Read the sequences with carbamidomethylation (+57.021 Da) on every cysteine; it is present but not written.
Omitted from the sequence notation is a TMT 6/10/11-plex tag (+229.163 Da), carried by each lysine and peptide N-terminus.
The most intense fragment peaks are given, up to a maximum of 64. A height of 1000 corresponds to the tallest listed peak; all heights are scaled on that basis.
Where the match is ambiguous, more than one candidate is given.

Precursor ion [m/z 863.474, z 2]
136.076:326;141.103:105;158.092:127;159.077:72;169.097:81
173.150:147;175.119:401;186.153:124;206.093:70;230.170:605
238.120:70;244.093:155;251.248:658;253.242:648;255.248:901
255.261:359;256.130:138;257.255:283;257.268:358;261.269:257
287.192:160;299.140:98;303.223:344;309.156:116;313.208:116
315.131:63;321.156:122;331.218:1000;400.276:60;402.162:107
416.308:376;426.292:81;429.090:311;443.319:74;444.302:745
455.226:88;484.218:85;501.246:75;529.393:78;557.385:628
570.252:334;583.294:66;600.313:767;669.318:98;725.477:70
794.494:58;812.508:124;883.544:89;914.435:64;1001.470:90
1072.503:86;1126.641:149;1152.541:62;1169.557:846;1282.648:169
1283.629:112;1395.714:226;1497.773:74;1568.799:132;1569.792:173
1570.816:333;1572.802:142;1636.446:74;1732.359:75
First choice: TILPASAQDVYYR, probability 99%
Modifications: only the fixed ones
Stretches of unproven order: Q8-D9
Interpreted peaks: 136.076 [immonium Y], 141.103 [int PA-28], 158.092 [y(1)-17], 159.077 [int AS], 169.097 [int PA], 175.119 [y(1)], 230.170 [cleaved tag], 238.120 [int PAS-18], 244.093 [int QD], 256.130 [int PAS], 303.223 [a(1)], 315.131 [int AQD], 321.156 [y(2)-17], 331.218 [b(1)], 402.162 [int SAQD], 416.308 [a(2)], 426.292 [b(2)-18], 444.302 [b(2)], 455.226 [int PASAQ], 484.218 [y(3)-17], 501.246 [y(3)], 529.393 [a(3)], 557.385 [b(3)], 570.252 [int PASAQD], 583.294 [y(4)-17], 600.313 [y(4)], 725.477 [b(5)], 794.494 [b(6)-18], 812.508 [b(6)], 883.544 [b(7)], 914.435 [y(7)], 1001.470 [y(8)], 1072.503 [y(9)], 1152.541 [y(10)-17], 1169.557 [y(10)], 1282.648 [y(11)]

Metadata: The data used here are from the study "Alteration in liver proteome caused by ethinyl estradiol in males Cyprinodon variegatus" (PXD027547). The sample derives from Cyprinodon variegatus. The study asks how the synthetic estrogen ethinyl estradiol changes the liver proteome of adult male sheepshead minnow. Fish were exposed to 100 ng/L ethinyl estradiol or a DMSO solvent control for 7 days. Five pools per treatment, each of three fish, were labelled in one TMT10-plex set and split into 8 fractions. Sample conditions: run type: fraction series; material: liver; sex: male; TMT mix: 5 ethinyl estradiol 100 ng/L pools and 5 solvent control (DMSO) pools; time: 7 days exposure. Protease for the digest: trypsin. The mass spectrometer used for acquisition was LTQ Orbitrap Elite.